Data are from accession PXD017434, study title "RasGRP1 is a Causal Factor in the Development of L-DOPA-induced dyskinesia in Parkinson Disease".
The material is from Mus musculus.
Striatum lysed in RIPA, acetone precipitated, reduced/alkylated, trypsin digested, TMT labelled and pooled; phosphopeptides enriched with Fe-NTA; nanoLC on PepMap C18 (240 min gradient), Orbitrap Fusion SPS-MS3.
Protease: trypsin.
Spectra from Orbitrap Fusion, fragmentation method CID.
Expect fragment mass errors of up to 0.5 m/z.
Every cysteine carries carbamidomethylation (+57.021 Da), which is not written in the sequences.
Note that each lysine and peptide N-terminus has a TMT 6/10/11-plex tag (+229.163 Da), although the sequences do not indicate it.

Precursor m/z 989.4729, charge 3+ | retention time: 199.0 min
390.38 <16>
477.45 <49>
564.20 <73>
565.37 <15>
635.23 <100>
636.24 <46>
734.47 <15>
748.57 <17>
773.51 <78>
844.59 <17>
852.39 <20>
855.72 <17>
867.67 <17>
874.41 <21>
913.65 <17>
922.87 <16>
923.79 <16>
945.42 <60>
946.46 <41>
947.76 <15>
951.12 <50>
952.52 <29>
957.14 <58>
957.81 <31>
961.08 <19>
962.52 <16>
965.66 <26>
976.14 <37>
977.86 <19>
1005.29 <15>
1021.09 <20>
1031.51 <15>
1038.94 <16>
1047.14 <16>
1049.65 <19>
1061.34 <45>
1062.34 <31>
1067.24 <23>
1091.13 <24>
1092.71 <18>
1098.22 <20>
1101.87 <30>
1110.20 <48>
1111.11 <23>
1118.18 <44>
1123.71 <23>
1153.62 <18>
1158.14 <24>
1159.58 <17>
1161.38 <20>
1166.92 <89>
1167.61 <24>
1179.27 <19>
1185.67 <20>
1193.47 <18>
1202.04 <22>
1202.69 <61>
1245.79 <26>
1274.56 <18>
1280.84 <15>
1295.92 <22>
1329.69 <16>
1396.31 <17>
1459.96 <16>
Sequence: AAQSSVTAS(ph)PQTEEFFDLIASSQSR - 75% / AAQSSVTASPQT(ph)EEFFDLIASSQSR - 25%
The site of the modification is ambiguous.
Protein: G-protein-signaling modulator 1 (Gpsm1, Q6IR34); Residues: 535-559; Observed mass: 2965.397 Da
Annotated peaks (best match):
635.23: y6
1166.92: b19^2
773.51: b6
564.20: y5
945.42: b8
957.14: prec-H3PO4^3
477.45: y4
1110.20: b18^2
636.24: y6+i
1061.34: b18-H3PO4^2
946.46: b8+i
1245.79: b21^2
1123.71: y10
1202.04: b20^2
874.41: b7
748.57: y7
922.87: b15^2
962.52: y17-H3PO4^2
390.38: y3
1047.14: y18^2
565.37: y5+i